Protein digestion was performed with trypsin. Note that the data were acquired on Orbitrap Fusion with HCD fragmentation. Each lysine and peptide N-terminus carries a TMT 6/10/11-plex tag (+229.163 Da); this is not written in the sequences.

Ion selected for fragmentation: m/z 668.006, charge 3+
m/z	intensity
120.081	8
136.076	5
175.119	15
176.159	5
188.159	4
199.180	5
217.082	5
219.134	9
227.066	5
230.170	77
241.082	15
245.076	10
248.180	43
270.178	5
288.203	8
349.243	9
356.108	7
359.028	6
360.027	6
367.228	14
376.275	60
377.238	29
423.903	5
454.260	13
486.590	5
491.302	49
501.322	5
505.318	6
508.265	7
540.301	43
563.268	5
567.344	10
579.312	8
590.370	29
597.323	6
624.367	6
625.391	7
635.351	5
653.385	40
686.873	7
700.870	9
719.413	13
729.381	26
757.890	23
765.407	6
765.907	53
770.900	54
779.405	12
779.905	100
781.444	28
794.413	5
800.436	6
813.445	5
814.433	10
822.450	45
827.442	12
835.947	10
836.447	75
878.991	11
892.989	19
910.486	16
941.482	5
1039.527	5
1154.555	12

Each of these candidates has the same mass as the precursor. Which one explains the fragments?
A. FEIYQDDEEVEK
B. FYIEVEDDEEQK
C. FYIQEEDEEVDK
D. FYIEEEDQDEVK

The answer is C, FYIQEEDEEVDK. Looking at matched b and y ions, we get 4 for A, 4 for B, 11 for C and 5 for D.

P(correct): 0.99
Fragment annotation:
| m/z | ion |
|---|---|
| 230.170 | cleaved tag |
| 376.275 | y1 |
| 491.302 | y2 |
| 540.301 | b2 |
| 653.385 | b3 |
| 590.370 | y3 |
| 377.238 | b1 |
| 781.444 | b4 |
| 910.486 | b5 |
| 719.413 | y4 |
| 1154.555 | b7 |
| 349.243 | a1 |
| 120.081 | imm(F) |
| 625.391 | a3 |
| 1039.527 | b6 |
| 136.076 | imm(Y) |